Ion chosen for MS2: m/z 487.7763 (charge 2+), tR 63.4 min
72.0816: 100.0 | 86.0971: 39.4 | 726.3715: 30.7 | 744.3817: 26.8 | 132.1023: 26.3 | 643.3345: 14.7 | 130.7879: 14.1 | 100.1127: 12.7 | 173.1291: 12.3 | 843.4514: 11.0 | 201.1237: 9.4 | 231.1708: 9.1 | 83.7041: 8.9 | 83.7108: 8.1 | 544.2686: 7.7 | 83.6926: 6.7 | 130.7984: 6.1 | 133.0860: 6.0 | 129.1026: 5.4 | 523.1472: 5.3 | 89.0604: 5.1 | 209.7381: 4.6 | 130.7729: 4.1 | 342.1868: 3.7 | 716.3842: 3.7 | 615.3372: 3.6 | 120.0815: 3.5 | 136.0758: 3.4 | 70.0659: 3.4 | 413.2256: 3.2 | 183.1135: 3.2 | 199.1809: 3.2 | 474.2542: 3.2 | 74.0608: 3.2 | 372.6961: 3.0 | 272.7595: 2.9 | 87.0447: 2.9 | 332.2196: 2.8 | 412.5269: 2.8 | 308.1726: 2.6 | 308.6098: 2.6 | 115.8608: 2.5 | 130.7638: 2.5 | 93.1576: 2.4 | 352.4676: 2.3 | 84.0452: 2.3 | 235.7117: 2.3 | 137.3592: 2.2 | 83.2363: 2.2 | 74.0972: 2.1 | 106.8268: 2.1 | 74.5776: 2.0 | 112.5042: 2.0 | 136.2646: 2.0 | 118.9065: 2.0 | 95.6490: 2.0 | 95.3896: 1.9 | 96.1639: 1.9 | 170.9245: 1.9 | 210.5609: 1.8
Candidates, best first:
#1 GQRAMVTVL [99%]
Modifications: none
Chemical formula: C41H75N13O12S
Calculated monoisotopic mass: 973.5379 Da
Precursor mass error: +0.2 ppm
Bonds covered: 6 of 8
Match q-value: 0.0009
From protein: Integrin alpha-IIb (ITGA2B, P08514)
Residues: 929-937
Organism: Homo sapiens
Precursor neutral mass: 973.538 Da
Order not fixed by the main ion series: G1-R3
Matched peaks: 132.1023 is y1+, 231.1708 is y2+, 332.2196 is y3+, 342.1868 is b3+, 413.2256 is b4+, 544.2686 is b5+, 643.3345 is b6+, 744.3817 is b7+, 372.6961 is b7++, 843.4514 is b8+, 726.3715 is b7-H2O+, 615.3372 is a6+, 716.3842 is a7+, 173.1291 is internal-VT-CO, 183.1135 is internal-VT-H2O, 201.1237 is internal-VT, 72.0816 is imm. V, 74.0608 is imm. T, 84.0452 is imm. Q-NH3, 86.0971 is imm. L/I

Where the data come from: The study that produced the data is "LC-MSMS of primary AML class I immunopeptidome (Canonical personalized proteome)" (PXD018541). organism=Homo sapiens. About 98 million thawed leukemic blasts were snap-frozen. MHC class I peptides were immunopurified and analysed by label-free LC-MS/MS on a Q Exactive HF, mostly in two technical replicates per sample. Keep in mind that nobody digested this sample with a protease before measuring it. Recorded on Q Exactive HF.